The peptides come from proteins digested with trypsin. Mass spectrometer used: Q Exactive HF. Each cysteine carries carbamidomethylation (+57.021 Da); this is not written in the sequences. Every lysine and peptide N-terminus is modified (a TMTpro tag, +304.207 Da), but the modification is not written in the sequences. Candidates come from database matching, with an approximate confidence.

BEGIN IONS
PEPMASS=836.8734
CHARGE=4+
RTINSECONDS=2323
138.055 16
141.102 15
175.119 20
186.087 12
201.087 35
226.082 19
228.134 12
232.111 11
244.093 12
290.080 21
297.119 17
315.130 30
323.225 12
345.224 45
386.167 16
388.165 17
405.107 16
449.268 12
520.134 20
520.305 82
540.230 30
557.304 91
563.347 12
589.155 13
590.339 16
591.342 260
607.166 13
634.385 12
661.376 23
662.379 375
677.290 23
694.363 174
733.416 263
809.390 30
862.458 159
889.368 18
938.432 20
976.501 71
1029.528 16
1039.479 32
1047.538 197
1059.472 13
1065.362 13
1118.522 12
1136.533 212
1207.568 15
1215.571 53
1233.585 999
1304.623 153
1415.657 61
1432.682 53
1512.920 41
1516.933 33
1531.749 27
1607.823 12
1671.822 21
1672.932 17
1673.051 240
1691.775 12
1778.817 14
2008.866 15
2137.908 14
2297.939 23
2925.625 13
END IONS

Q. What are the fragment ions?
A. 175.119 y1 +R, 345.224 y3 +VA, 557.304 y5 +PD, 694.363 y6 +H, 809.390 y7 +D, 938.432 y8 +E, 1039.479 y9 +T, 1136.533 y10 +P, 1233.585 y11 +P, 1304.623 y12 +A, 1432.682 y13 +Q, 1531.749 y14 +V, 1691.775 y15 +C, 1778.817 y16 +S, 2008.866 y18 +DD, 2137.908 y19 +E, 2297.939 y20 +C, 449.268 b2 +SG, 520.305 b3 +A, 591.342 b4 +A, 662.379 b5 +A, 733.416 b6 +A, 862.458 b7 +E, 976.501 b8 +N, 1047.538 b9 +A, 1207.568 b10 +C, 1118.522 y10-18, 1215.571 y11-18, 1415.657 y13-17, 1029.528 b9-18, 563.347 a4, 634.385 a5, 186.087 NA internal, 201.087 AE internal, 226.082 EN-18 internal, 228.134 VQ internal, 244.093 EN internal, 290.080 CE internal, 297.119 AEN-18 internal, 315.130 AEN internal, 386.167 AAEN internal, 388.165 CVQ internal, 405.107 CED internal, 520.134 CEDD internal, 540.230 PPTED internal, 677.290 PPTEDH internal

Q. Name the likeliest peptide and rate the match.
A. SGAAAAENACEDDSCVQAPPTEDHPDVAR
Chance of being right: 0.99

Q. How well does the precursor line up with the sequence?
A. The mass error is +0.1 ppm, as the calculated m/z is 836.8733.

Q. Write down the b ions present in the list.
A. b2, b3, b4, b5, b6, b7, b8, b9 and b10.